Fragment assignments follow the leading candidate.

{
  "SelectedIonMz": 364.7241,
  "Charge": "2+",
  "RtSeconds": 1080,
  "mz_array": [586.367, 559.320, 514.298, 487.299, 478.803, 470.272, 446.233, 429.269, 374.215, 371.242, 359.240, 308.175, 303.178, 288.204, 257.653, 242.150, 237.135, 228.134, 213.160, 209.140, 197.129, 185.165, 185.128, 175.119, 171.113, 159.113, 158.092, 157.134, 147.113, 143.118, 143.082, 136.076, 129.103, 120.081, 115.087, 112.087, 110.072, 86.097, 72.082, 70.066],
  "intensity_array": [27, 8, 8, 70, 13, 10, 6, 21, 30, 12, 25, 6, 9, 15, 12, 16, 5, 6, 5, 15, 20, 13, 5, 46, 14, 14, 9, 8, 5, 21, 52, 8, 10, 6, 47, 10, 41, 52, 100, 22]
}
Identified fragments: 72.082: Imm-V, 487.299: y4, 143.082: b2, 86.097: Imm-L/I, 115.087: a2, 175.119: y1, 586.367: y5, 359.240: y3, 143.118: internal-AV-CO, 242.150: b3, 288.204: y2, 171.113: internal-AV, 112.087: Imm-R-NH3, 470.272: y4-NH3, 158.092: y1-NH3, 157.134: internal-AL-CO, 228.134: internal-VQ, 185.128: internal-AL
Peptide matches:
1. AAVQALR (confidence 0.80)
2. something unlisted (confidence 0.20)

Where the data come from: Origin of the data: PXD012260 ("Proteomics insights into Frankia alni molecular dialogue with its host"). Organism of origin: Frankia alni ACN14a. Sample conditions: strain: ACN14a. The digesting enzyme was trypsin. MS/MS acquired on Q Exactive.